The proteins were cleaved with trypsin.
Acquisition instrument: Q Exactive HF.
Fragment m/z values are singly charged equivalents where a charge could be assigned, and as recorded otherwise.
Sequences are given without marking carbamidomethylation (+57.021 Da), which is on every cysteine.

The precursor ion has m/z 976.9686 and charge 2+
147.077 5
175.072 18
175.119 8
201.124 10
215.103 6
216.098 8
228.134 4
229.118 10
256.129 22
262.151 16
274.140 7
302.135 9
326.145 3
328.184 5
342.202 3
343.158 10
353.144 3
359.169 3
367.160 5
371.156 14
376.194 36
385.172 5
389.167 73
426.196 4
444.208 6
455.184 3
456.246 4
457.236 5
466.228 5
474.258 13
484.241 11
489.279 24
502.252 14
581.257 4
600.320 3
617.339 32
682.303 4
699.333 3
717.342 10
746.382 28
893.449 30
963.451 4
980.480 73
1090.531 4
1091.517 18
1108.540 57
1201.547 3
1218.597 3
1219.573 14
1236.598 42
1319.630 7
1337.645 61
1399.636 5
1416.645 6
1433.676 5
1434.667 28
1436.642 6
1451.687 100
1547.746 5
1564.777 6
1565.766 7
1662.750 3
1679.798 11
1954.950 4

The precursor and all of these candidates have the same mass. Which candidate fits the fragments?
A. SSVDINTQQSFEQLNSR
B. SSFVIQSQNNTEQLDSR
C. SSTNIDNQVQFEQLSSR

It's A: SSVDINTQQSFEQLNSR.

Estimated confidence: confident, 99%
Identified fragments:
mz,ion
175.12,y1
262.15,y2
376.19,y3
489.28,y4
617.34,y5
746.38,y6
893.45,y7
980.48,y8
1108.54,y9
1236.60,y10
1337.65,y11
1451.69,y12
1564.78,y13
1679.80,y14
175.07,b2
274.14,b3
389.17,b4
502.25,b5
717.34,b7
359.17,y3-NH3
963.45,y8-NH3
1090.53,y9-H2O
1091.52,y9-NH3
1218.60,y10-H2O
1219.57,y10-NH3
1319.63,y11-H2O
1433.68,y12-H2O
1434.67,y12-NH3
1547.75,y13-NH3
256.13,b3-H2O
371.16,b4-H2O
484.24,b5-H2O
699.33,b7-H2O
147.08,a2
474.26,a5
201.12,int. DI-CO
215.10,int. VD
216.10,int. NT
228.13,int. IN
229.12,int. DI
302.14,int. SVD
444.21,int. DINT